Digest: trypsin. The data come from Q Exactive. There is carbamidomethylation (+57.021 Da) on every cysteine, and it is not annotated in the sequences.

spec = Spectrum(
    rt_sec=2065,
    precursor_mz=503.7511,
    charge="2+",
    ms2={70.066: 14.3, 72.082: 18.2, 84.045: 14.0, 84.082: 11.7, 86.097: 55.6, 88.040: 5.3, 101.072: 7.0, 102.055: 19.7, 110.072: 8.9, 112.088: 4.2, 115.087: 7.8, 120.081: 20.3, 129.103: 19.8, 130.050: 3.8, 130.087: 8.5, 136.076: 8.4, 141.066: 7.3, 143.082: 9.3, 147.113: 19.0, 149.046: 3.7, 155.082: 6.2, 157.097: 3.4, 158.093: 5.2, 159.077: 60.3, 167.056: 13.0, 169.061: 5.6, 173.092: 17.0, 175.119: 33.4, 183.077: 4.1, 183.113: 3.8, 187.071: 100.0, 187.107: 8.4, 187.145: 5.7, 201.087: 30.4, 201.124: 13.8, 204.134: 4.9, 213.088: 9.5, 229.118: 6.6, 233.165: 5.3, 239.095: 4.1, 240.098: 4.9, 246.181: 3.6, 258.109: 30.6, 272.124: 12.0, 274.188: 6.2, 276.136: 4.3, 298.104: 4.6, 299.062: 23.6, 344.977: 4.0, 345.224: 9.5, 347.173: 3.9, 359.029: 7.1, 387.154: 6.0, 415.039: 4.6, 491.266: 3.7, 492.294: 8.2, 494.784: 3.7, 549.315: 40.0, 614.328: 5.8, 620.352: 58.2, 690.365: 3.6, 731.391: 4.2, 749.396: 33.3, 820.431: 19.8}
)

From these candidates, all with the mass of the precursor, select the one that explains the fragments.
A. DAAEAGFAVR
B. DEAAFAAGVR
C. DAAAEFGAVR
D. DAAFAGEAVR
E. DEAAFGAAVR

Candidate A, DAAEAGFAVR. The b and y ion matches total 11 for A, 4 for B, 8 for C, 7 for D and 5 for E.

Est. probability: 99%
Fragment assignments:
* 72.082 = imm(V)
* 84.045 = imm(E-H2O)
* 88.040 = a1+
* 102.055 = imm(E)
* 112.088 = imm(R-NH3)
* 115.087 = int AA-CO
* 120.081 = imm(F)
* 143.082 = int AA
* 158.093 = y1-NH3+
* 159.077 = a2+
* 169.061 = b2-H2O+
* 173.092 = int AE-CO
* 175.119 = y1+
* 183.077 = int AE-H2O
* 187.071 = b2+
* 201.087 = int AE
* 240.098 = b3-H2O+
* 258.109 = b3+
* 272.124 = int AAE
* 274.188 = y2+
* 276.136 = int AGF
* 345.224 = y3+
* 347.173 = int AGFA
* 387.154 = b4+
* 492.294 = y4+
* 549.315 = y5+
* 620.352 = y6+
* 731.391 = y7-H2O+
* 749.396 = y7+
* 820.431 = y8+